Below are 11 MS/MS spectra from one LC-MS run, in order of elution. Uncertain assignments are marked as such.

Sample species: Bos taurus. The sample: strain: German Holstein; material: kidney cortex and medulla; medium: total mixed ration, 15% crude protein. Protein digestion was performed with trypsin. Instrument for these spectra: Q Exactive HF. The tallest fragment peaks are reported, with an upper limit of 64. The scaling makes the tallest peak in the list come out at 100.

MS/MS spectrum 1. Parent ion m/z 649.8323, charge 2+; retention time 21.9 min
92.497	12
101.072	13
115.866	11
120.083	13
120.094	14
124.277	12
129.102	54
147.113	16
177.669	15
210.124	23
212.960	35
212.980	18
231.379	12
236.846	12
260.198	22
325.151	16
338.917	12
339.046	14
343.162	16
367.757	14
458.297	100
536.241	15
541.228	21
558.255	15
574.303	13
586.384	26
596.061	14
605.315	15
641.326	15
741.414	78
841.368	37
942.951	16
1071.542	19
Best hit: (+27.99)-AKDSQPADPTLK (prob. 90%)
From protein: Glutathione S-transferase theta-1 (GSTT1, Q2NL00); Precursor neutral mass: 1297.650 Da; Residues whose order the peaks leave open: A1-K2, S4-Q5, P6-D8, P9-T10
Explained peaks:
458.297 y(4)
741.414 y(7)
129.102 y(1)-H2O
841.368 b(8)
210.124 b(2)-H2O
260.198 y(2)
541.228 b(5)-NH3
1071.542 y(10)
325.151 b(3)-H2O
147.113 y(1)
343.162 b(3)
641.326 prec-NH3++
558.255 b(5)
101.072 immonium Q

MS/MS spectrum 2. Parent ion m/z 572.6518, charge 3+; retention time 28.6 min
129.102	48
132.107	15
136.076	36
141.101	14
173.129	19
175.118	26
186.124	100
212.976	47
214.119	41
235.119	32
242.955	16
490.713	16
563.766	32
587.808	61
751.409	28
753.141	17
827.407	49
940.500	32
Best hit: NVILTPHIGSATHQAR isolated at M+1 (prob. 90%)
From protein: Uncharacterized protein (LOC515578, G3N069); Precursor neutral mass: 1714.934 Da (M+1 peak); Residues whose order the peaks leave open: N1-V2, I3-T5, P6-H7, G9-A15
Explained peaks:
186.124 a(2)
587.808 y(11)++
827.407 y(8)
214.119 b(2)
940.500 y(9)
235.119 internal-PH
751.409 y(14)++
175.118 y(1)

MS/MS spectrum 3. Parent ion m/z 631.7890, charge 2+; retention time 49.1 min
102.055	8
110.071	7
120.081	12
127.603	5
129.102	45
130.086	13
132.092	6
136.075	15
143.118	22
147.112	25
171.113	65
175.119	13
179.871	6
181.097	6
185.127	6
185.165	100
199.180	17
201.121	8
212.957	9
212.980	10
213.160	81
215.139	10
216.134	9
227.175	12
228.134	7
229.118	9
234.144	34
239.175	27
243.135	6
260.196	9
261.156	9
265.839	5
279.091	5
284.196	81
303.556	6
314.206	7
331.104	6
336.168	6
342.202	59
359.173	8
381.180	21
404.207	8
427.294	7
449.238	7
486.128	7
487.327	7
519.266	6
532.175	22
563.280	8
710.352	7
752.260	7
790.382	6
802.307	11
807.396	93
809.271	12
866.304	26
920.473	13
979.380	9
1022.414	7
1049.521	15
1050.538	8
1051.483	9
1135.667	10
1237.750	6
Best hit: VALLGGGYC(+47.98)M(+15.99)SK (prob. 90%)
From protein: Retinol dehydrogenase 16 (all-trans) (RDH16, A0A3Q1N166); Precursor neutral mass: 1261.563 Da; Residues whose order the peaks leave open: V1-A2, G7-Y8
Explained peaks:
284.196 b(3)
171.113 b(2)
129.102 y(1)-H2O
234.144 y(2)
866.304 y(8)
147.112 y(1)
532.175 y(4)
143.118 a(2)
381.180 y(3)
136.075 immonium Y
130.086 y(1)-NH3
809.271 y(7)
802.307 y(8)-CH4SO
979.380 y(9)
216.134 y(2)-H2O
752.260 y(6)
228.134 internal-LGG

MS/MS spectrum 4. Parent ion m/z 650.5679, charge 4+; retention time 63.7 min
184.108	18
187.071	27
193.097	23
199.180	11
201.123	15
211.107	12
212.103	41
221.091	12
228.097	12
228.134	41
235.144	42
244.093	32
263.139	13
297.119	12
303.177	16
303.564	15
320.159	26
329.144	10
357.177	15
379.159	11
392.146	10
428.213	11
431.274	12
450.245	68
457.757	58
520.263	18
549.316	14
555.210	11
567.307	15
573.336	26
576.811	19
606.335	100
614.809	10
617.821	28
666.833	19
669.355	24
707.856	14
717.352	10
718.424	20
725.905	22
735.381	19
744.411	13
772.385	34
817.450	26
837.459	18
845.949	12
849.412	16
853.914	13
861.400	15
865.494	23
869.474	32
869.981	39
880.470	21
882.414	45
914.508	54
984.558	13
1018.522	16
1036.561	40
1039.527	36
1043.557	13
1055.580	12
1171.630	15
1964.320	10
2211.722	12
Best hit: VQEAPIEEHWIIEC(+71.04)NEGVFQR isolated at M+2 (prob. 99%)
From protein: Guanidinoacetate N-methyltransferase (GAMT, Q2TBQ3); Precursor neutral mass: 2598.242 Da (M+2 peak); Residues whose order the peaks leave open: V1-Q2, P5-I11, I12-C14, Q20-R21
Explained peaks:
606.335 y(5)
450.245 y(3)
228.134 b(2)
666.833 b(11)++
735.381 y(6)
303.177 y(2)
849.412 y(7)
357.177 b(3)
549.316 y(4)
211.107 b(2)-NH3
428.213 b(4)
329.144 internal-QEA

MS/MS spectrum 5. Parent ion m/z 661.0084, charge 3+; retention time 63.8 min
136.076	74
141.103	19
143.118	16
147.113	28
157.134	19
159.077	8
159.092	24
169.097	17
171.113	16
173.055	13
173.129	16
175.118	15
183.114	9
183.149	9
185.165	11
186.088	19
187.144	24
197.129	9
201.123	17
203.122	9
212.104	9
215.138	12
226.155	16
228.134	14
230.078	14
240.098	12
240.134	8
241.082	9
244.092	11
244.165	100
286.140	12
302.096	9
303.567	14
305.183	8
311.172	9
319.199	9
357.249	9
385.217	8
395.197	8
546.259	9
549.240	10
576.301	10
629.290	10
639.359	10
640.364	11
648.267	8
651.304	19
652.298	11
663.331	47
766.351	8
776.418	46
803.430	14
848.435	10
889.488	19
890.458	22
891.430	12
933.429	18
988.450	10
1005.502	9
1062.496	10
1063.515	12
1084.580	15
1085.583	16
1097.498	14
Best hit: SEKVAFWNELLSQEATK isolated at M+1 (prob. 90%)
From protein: Carboxylic ester hydrolase (BREH1, F6RL89); Precursor neutral mass: 1980.003 Da (M+1 peak); Residues whose order the peaks leave open: S1-W7, N8-E9, Q13-E14, A15-T16
Explained peaks:
663.331 y(6)
776.418 y(7)
147.113 y(1)
159.092 immonium W
576.301 y(5)
848.435 b(7)
319.199 y(3)
546.259 b(9)++

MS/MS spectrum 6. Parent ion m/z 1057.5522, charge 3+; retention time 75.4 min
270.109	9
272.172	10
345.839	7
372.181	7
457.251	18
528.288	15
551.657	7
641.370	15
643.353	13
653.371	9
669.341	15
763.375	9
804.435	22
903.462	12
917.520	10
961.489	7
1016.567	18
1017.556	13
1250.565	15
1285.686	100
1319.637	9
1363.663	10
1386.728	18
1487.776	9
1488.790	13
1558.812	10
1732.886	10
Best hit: KNEPLASYLGYTVSSATTPGDVLYIAGQPR isolated at M+2 (prob. 99%)
From protein: Integrin alpha-1 (ITGA1, F1MMN6); Precursor neutral mass: 3169.635 Da (M+2 peak); Residues whose order the peaks leave open: K1-E3, P4-A6, S7-Y8, L9-T12, P19-V22, G27-Q28, P29-R30
Explained peaks:
1285.686 y(12)
804.435 y(7)
1386.728 y(13)
457.251 y(4)
641.370 y(6)
669.341 b(12)++
528.288 y(5)
1488.790 y(14) M+1
643.353 y(12)++
903.462 b(8)
917.520 y(8)
1558.812 y(15)
1732.886 y(17)
272.172 y(2)
1487.776 y(14)
270.109 internal-PGD
653.371 b(6)
1319.637 b(12)-H2O
372.181 b(3)

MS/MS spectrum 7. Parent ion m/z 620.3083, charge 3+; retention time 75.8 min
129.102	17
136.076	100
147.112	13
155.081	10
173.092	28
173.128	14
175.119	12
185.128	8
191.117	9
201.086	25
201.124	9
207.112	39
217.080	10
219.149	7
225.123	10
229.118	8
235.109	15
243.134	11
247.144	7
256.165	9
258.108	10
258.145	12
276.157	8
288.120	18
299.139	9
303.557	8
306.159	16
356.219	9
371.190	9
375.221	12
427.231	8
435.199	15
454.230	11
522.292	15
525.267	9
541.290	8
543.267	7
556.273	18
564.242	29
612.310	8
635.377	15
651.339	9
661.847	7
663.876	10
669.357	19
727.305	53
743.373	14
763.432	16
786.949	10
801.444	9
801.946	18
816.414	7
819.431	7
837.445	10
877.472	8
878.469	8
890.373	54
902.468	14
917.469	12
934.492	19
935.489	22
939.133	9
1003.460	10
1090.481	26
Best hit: QAVQELVSLYYEEMR isolated at M+1 (prob. 99%)
From protein: Alpha-N-acetylglucosaminidase (NAGLU, G3MXZ7); Precursor neutral mass: 1857.903 Da (M+1 peak); Residues whose order the peaks leave open: Q1-Q4
Explained peaks:
136.076 immonium Y
890.373 y(6)
727.305 y(5)
564.242 y(4)
1090.481 y(8)
669.357 b(6)
556.273 b(5)
306.159 y(2)
435.199 y(3)
175.119 y(1)
837.445 b(8)-H2O
1003.460 y(7)
371.190 internal-QEL
651.339 b(6)-H2O
427.231 b(4)

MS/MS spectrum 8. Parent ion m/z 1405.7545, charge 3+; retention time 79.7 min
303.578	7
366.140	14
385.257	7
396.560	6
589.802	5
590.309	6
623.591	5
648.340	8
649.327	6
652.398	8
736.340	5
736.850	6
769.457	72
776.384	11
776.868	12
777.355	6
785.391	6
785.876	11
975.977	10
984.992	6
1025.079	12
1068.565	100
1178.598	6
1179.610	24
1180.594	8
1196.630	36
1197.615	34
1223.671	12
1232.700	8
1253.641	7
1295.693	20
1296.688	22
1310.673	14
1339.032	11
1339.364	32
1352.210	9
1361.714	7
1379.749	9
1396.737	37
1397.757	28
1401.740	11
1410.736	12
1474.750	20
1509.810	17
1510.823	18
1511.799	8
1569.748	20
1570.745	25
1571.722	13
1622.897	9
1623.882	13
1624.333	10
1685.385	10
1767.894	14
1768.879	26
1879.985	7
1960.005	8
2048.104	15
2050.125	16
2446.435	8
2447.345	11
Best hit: VVPPPQLDRESYEASVPISTPAGSLLLTVQPSDPLSSPLR isolated at M+2 (prob. 85%)
From protein: Cadherin-16 (CDH16, Q5E9G7); Precursor neutral mass: 4214.242 Da (M+2 peak); Residues whose order the peaks leave open: P3-V16, P17-T20, P21-L25, P31-D33, P34-S37, P38-R40
Explained peaks:
1068.565 y(10)
769.457 y(7)
1396.737 y(13)
1196.630 y(11)
1339.364 y(38)+++ M+1
1179.610 y(11)-NH3
1296.688 y(12) M+1
1295.693 y(12)
1510.823 y(14) M+1
1509.810 y(14)
2048.104 y(20)
1767.894 b(16)
1223.671 y(24)++
1339.032 y(38)+++
1622.897 y(15)
648.340 y(12)++
1960.005 b(18)-H2O
385.257 y(3)
1178.598 y(11)-H2O
590.309 y(11)-NH3++
589.802 y(11)-H2O++

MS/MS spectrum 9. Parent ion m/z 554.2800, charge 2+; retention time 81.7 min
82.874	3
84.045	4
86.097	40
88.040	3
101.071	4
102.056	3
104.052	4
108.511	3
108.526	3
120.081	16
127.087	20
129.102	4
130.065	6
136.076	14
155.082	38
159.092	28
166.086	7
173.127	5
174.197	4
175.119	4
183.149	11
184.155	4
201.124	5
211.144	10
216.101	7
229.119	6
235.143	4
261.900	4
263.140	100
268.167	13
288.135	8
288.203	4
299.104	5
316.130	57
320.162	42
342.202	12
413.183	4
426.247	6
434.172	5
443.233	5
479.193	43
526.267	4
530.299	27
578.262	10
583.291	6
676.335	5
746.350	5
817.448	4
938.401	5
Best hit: WEYVPLGPF (prob. 99%)
Precursor neutral mass: 1106.545 Da; Residues whose order the peaks leave open: W1-E2, P5-L6
Explained peaks:
263.140 y(2)
316.130 b(2)
479.193 b(3)
320.162 y(3)
86.097 immonium L/I
155.082 internal-GP
159.092 immonium W
530.299 y(5)
127.087 internal-GP-CO
120.081 immonium F
136.076 immonium Y
268.167 internal-PLG
183.149 internal-PL-CO
211.144 internal-PL
578.262 b(4)
288.135 a(2)
166.086 y(1)
184.155 internal-PL-CO M+1
84.045 immonium E-H2O
102.056 immonium E

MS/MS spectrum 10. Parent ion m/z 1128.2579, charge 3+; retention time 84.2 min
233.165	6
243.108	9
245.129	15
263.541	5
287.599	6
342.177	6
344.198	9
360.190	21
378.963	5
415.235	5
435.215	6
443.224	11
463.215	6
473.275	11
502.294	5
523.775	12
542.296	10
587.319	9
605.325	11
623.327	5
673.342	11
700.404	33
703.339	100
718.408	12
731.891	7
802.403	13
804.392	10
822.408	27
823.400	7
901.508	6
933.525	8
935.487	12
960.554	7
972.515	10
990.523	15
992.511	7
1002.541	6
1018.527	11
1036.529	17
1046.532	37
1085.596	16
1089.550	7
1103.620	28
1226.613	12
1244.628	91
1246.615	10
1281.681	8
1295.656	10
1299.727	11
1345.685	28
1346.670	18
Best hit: LAATTFISQGIPVYLFSDITPTPFVPYTVSH (prob. 90%)
From protein: PGM2 protein (PGM2, A6QQ11); Precursor neutral mass: 3381.752 Da; Residues whose order the peaks leave open: L1-F6, S8-G10, P12-V13, Y14-I19, P21-T22, P23-F24, P26-Y27, S30-H31
Explained peaks:
703.339 y(6)
1244.628 y(11)
1046.532 y(9)
700.404 b(7)-H2O
1103.620 b(11)
1345.685 y(12)
360.190 internal-PVY
1085.596 b(11)-H2O
245.129 internal-PF
990.523 b(10)
802.403 y(7)
1226.613 y(11)-H2O
718.408 b(7)
523.775 y(9)++
673.342 y(12)++
473.275 internal-IPVY
1299.727 b(13)
443.224 y(4)
605.325 b(6)
542.296 internal-PTPFV
972.515 b(10)-H2O
344.198 internal-PFV
587.319 b(6)-H2O
243.108 y(2)
463.215 internal-LFSD
342.177 y(3)

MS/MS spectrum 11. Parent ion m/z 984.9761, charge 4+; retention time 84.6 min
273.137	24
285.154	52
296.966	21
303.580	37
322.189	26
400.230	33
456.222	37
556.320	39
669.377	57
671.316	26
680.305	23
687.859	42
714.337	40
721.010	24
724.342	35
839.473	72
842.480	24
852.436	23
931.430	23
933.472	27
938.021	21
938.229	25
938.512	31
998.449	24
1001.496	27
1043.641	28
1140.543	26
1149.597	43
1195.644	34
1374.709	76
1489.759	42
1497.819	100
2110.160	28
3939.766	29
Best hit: NNNIDVAIESIENM(+15.99)LTSENQTVDPQYFGLAYLFR isolated at M+2 (prob. 35%); else NNNIDVAIESIEN(+0.98)M(+15.99)LTSENQTVDPQYFGLAYLFR isolated at M+1 (prob. 15%)
The extra dalton could be deamidation or an isotope peak.
Precursor neutral mass: 3935.875 Da (M+2 peak)
Explained peaks for the leading candidate:
1374.709 y(11)
839.473 y(7)
669.377 y(5)
1149.597 y(9)
1489.759 y(12)
687.859 y(11)++
456.222 b(4)
322.189 y(2)